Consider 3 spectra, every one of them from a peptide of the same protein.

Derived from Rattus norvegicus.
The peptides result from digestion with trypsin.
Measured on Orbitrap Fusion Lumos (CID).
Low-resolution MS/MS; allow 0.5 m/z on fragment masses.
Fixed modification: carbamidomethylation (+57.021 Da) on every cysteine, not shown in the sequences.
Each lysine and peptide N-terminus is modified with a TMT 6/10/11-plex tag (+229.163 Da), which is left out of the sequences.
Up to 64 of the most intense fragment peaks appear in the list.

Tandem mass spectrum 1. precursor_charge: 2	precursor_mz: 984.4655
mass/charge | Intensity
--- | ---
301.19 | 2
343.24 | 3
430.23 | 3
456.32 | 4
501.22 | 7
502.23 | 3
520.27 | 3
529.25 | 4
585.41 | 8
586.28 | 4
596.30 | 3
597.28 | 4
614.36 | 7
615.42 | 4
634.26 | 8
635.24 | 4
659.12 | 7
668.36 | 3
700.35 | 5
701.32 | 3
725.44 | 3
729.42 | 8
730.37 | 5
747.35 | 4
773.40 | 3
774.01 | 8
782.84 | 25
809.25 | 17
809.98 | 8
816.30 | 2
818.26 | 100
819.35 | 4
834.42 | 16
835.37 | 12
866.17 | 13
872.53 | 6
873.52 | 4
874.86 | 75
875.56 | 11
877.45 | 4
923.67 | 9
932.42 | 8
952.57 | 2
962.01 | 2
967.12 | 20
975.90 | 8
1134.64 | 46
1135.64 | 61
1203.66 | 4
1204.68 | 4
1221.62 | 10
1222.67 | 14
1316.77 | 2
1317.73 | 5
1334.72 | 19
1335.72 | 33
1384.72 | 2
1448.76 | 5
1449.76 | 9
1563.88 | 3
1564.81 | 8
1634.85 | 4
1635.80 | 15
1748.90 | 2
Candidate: LLEDGDDFSLNDALDS
Reliability: 99%
Alternatives: n/a
Annotation: 520.27 y5+; 634.26 y6+; 747.35 y7+; 834.42 y8+; 343.24 b1+; 456.32 b2+; 585.41 b3+; 700.35 b4+; 872.53 b6+; 1134.64 b8+; 1221.62 b9+; 1334.72 b10+; 1448.76 b11+; 1563.88 b12+; 1634.85 b13+; 1203.66 b9-H2O+; 1316.77 b10-H2O+; 729.42 a5+ or y7-H2O+; 586.28 b3+ 13C; 635.24 y6+ 13C; 701.32 b4+ 13C; 873.52 b6+ 13C

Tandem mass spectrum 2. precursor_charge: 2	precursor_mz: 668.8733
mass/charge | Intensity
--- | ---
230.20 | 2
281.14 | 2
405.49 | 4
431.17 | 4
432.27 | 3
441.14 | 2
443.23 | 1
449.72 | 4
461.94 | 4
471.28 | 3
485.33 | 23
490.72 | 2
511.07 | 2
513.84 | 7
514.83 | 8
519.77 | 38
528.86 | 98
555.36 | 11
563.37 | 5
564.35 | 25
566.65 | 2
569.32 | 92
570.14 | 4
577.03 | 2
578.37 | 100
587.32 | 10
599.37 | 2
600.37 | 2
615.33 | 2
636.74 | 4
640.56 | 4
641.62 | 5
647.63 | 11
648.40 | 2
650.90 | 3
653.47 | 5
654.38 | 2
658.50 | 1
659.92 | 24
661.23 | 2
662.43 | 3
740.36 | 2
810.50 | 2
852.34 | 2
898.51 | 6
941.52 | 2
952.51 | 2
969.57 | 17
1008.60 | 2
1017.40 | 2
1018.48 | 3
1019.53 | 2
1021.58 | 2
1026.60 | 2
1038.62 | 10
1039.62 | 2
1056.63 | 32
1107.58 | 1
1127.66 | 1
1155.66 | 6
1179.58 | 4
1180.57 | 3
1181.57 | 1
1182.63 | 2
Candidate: VRPASSAASVY
Reliability: 99%
Alternatives: n/a
Annotation: 281.14 y2+; 852.34 y9+; 1008.60 y10+; 485.33 b2+; 653.47 b4+; 898.51 b7+; 969.57 b8+; 1056.63 b9+; 528.86 b9++; 1155.66 b10+; 578.37 b10++; 564.35 b3-H2O+; 810.50 b6-NH3+; 1038.62 b9-H2O+; 519.77 b9-H2O++; 569.32 b10-H2O++; 659.92 prec-H2O++; 654.38 b4+ 13C

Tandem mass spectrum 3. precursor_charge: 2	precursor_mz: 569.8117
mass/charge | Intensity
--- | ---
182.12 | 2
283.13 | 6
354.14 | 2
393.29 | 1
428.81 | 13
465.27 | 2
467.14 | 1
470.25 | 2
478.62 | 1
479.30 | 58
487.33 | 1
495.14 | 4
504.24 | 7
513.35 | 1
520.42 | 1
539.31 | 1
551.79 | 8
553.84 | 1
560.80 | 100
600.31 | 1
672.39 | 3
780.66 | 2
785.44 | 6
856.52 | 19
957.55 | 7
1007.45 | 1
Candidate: LEAEIATY
Reliability: 99%
Alternatives: n/a
Annotation: 182.12 y1+; 283.13 y2+; 354.14 y3+; 672.39 b4+; 785.44 b5+; 856.52 b6+; 957.55 b7+; 560.80 prec-H2O++

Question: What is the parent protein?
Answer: Keratin, type I cytoskeletal 18 (Krt18, Q5BJY9).

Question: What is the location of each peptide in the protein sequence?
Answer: VRPASSAASVY (27-37), LEAEIATY (366-373), LLEDGDDFSLNDALDS (376-391).

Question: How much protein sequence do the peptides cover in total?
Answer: Out of 423 residues, 35; that is 8%.